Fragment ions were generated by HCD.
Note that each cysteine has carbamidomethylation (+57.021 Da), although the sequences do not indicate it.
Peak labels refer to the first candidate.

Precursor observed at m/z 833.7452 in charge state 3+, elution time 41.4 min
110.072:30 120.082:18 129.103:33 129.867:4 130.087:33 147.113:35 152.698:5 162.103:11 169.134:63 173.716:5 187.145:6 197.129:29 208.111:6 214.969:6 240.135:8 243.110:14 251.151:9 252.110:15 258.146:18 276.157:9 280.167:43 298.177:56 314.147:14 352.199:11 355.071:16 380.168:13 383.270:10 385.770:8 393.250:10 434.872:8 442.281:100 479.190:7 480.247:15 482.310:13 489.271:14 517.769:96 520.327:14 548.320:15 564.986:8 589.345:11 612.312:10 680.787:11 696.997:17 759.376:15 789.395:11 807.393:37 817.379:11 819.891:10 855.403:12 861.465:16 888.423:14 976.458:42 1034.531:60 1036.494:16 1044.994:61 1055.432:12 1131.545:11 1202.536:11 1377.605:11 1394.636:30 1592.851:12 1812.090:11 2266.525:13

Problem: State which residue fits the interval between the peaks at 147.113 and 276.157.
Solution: Subtraction gives 129.044, which matches the residue mass of glutamate (E) (129.043).

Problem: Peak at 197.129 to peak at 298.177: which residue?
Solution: That is a gap of 101.048, so it matches threonine (T) (residue mass 101.048).

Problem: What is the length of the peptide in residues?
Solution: The peptide has 22 residues.

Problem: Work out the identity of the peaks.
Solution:
y1: 147.113
y2: 276.157
y4: 480.247
y7: 807.393
y9: 1034.531
y9^2: 517.769
y12: 1394.636
y14^2: 819.891
y15^2: 855.403
y17^2: 976.458
y18^2: 1044.994
b2: 197.129
b3: 298.177
b5: 548.320
b8: 861.465
y1-H2O: 129.103
y1-NH3: 130.087
y2-H2O: 258.146
y10-H2O: 1131.545
y12-NH3: 1377.605
b3-H2O: 280.167
b4-H2O: 393.250
a2: 169.134
a5: 520.327
int NQ: 243.110
int LH: 251.151
int HN: 252.110
int NQA: 314.147
int TLH: 352.199
int HNQ: 380.168
imm(H): 110.072
imm(F): 120.082

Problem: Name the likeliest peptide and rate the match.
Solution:
#1 PVTLHNQALMNMDARPTEGFEK - 99%

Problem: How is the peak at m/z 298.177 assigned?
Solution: m/z 298.177 = b3; the first 3 residues (PVT), charge 1+.

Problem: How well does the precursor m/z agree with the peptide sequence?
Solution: The m/z should be 833.7421 in theory, so the error is +3.7 ppm.

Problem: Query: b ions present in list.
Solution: b2, b3, b5 and b8.

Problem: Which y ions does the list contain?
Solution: y1, y2, y4, y7, y9, y12, y14, y15, y17 and y18.